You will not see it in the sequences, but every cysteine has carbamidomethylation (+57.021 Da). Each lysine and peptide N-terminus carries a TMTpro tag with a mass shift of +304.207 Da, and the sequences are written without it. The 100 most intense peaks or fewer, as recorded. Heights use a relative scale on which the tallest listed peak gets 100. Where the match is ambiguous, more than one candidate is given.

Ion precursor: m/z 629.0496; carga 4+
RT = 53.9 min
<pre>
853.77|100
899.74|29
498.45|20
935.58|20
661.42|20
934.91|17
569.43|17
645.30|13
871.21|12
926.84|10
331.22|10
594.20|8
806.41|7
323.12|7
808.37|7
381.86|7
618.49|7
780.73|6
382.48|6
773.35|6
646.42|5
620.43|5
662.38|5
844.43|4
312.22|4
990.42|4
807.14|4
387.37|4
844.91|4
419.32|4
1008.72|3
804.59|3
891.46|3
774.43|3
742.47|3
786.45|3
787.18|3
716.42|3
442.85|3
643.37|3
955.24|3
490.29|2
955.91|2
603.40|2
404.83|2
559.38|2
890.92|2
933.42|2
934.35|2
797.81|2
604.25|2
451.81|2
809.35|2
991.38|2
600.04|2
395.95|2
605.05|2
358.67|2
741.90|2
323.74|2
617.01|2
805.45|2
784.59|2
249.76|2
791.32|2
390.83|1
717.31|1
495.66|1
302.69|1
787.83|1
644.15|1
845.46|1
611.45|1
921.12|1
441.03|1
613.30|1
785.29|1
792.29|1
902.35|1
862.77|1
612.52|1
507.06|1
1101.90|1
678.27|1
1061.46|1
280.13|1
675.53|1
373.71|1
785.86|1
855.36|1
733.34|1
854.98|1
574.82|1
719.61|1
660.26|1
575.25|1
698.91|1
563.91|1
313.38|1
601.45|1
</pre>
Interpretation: NANGFPYREEEEGAFGEHR (99%)
Modified residues: only the fixed ones; Formula: C103[13C]7H158N30[15N]2O36; Calculated monoisotopic mass: 2512.1692 Da; Error: +0.0 ppm; Intensity explained: 61%; Bonds covered: 10 of 18; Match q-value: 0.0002; From protein: Microtubule-associated protein 2 (Map2, P20357); Protein positions: 44-62; Taxon: Mus musculus; Precursor neutral mass: 2512.169 Da; Residues the ladder does not order: N3-G4, P6-E11, G16-E17, H18-R19
Assignments: 312.22 y2, 331.22 b4++, 419.32 b1, 490.29 b2, 498.45 y4, 569.43 y14+++, 643.37 b4-H2O, 645.30 y5, 646.42 y5 isotope, 661.42 b4, 662.38 b4 isotope, 716.42 y6, 717.31 y6 isotope, 773.35 y7, 774.43 y7 isotope, 806.41 b11++, 808.37 b5, 809.35 b5 isotope, 853.77 y14++, 871.21 b12++, 899.74 b13++, 926.84 y15++, 934.91 b14++

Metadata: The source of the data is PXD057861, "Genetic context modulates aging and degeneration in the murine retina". Sample origin: Mus musculus. The sample: material: retina; mixed conditions: nine mouse strains at 4, 12 and 18 months, both sexes, plus pooled carrier channel. Proteins were proteolysed with trypsin. Run on Orbitrap Eclipse, fragmented with CID. Fragments were measured at unit resolution, so match them within 0.5 m/z.